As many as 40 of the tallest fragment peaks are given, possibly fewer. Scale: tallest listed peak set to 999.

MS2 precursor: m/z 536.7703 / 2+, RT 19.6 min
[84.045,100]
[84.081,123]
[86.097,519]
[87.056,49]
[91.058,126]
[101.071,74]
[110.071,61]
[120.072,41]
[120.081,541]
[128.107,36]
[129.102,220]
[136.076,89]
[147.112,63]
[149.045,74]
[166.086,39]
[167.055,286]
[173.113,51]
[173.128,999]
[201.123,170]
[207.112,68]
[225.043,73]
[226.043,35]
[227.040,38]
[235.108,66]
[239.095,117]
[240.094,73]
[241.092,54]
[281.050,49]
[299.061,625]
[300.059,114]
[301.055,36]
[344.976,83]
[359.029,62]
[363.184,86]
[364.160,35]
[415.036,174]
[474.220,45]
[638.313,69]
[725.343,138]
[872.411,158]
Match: SIFSFQSEK 98%
Formula: C49H73N11O16
Theoretical neutral mass: 1071.5237 Da
Intensity explained: 59%
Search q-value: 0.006
Protein: Peroxisomal ATPase PEX1 (PEX1, O43933)
Order not shown by the fragments: S1-I2, F5-Q6, S7-E8
Fragment ions: 147.112 = y1 +K, 363.184 = y3 +SE, 638.313 = y5 +FQ, 725.343 = y6 +S, 872.411 = y7 +F, 201.123 = b2 +SI, 129.102 = y1-H2O, 474.220 = y4-NH3, 173.128 = a2, 207.112 = internal FS-CO, 235.108 = internal FS, 84.045 = imm. E-H2O, 84.081 = imm. K-NH3, 86.097 = imm. L/I, 101.071 = imm. Q, 120.081 = imm. F

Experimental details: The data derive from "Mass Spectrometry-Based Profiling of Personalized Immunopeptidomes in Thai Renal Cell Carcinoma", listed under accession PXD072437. The sample was sourced from Homo sapiens. Sample conditions: material: kidney tumour tissue; clinical group: renal cell carcinoma; extract: HLA class I immunopeptides (W6/32 immunoprecipitation); fraction: 4. A protease was not used on the sample before the peptides were measured. The instrument was Q Exactive HF.